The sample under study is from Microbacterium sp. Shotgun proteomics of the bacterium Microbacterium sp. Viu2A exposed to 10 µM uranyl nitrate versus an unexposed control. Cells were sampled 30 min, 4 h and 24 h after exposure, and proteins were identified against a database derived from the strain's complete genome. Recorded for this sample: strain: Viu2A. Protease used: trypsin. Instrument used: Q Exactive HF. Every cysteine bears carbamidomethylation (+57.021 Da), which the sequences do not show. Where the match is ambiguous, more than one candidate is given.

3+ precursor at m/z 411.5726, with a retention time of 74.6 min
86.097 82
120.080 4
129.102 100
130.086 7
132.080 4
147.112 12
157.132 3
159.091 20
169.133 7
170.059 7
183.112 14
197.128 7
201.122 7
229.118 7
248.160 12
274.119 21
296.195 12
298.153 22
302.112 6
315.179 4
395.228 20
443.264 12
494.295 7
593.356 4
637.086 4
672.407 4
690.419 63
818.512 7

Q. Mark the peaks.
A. 147.112 y1 +K; 248.160 y2 +T; 395.228 y3 +F; 494.295 y4 +V; 690.419 y6 +PV; 818.512 y7 +K; 229.118 b2 +LD; 129.102 y1-H2O; 130.086 y1-NH3; 672.407 y6-H2O; 201.122 a2; 169.133 int. PV-CO; 197.128 int. PV; 274.119 int. DW-CO; 296.195 int. PVV; 302.112 int. DW; 315.179 int. WK; 443.264 int. PVVF; 86.097 imm. L/I; 120.080 imm. F; 159.091 imm. W

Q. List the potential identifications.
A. LDWKPVVFTK (very strong, 99%)

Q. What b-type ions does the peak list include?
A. b2.

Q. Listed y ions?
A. y1, y2, y3, y4, y6 and y7.